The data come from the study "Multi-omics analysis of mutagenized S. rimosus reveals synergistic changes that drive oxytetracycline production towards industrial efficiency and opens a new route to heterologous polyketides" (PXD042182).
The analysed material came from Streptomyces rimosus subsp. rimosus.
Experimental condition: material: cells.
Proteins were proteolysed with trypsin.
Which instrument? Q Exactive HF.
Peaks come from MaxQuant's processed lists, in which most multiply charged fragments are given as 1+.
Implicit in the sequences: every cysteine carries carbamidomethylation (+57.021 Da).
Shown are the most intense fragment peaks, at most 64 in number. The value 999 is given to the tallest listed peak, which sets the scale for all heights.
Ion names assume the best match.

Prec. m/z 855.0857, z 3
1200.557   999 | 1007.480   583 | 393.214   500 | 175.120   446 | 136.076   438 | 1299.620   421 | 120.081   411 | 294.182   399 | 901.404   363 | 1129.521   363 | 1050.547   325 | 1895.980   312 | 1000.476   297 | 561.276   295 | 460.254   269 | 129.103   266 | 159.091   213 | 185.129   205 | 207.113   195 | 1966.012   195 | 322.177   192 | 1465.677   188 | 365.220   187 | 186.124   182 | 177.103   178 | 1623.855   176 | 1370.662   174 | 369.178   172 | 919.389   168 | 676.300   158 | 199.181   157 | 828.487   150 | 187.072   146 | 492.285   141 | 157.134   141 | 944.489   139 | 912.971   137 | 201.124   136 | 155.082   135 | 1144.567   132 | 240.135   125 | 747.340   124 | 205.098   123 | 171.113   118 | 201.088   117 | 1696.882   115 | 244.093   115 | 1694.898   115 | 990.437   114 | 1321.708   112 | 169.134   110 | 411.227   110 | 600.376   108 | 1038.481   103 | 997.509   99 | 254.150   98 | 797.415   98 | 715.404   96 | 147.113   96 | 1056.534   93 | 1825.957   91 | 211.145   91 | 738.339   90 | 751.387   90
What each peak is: 175.120 = y1+ | 1007.480 = y7+ | 1465.677 = y11+ | 185.129 = b2+ | 990.437 = y7-NH3+ | 157.134 = a2+ | 120.081 = imm. F | 136.076 = imm. Y | 159.091 = imm. W
Best candidate: LAEKEDIWIAYSHPCFELWR, possible, 60%